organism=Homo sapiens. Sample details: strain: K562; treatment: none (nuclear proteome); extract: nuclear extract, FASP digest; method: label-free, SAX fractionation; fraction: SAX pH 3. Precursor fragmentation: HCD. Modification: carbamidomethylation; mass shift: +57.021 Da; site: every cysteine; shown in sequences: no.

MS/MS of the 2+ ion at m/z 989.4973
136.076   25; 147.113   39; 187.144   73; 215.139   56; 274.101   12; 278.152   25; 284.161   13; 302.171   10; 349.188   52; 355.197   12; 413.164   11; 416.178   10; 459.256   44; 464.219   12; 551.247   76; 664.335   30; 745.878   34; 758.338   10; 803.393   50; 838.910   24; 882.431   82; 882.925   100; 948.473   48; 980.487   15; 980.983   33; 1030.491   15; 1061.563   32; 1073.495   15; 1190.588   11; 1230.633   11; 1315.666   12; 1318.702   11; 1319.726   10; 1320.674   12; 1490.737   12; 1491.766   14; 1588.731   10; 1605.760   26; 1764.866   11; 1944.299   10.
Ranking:
1. TISAN(+0.98)GDKEIGNIISDAMK [0.99]
Modified residues: deamidation on N5
Molecular formula: C82H140N22O32S
Theoretical neutral mass: 1976.9725 Da
Mass error: +3.8 ppm
Explained intensity: 83%
Bonds covered: 14 of 18
Neutral mass: 1976.980 Da
What each peak is:
  147.113 y1
  278.152 y2
  349.188 y3
  464.219 y4
  551.247 y5
  664.335 y6
  948.473 y9
  1061.563 y10
  1190.588 y11
  1318.702 y12
  1490.737 y14
  745.878 y14²⁺
  1605.760 y15
  803.393 y15²⁺
  838.910 y16²⁺
  882.431 y17²⁺
  215.139 b2
  302.171 b3
  1030.491 b10
  1588.731 y15-NH3
  284.161 b3-H2O
  355.197 b4-H2O
  187.144 a2
  980.487 precursor-H2O²⁺
  980.983 precursor-NH3²⁺
  274.101 int(SAN(+0.98))
  416.178 int(N(+0.98)GDK)
  882.925 y17²⁺ isotope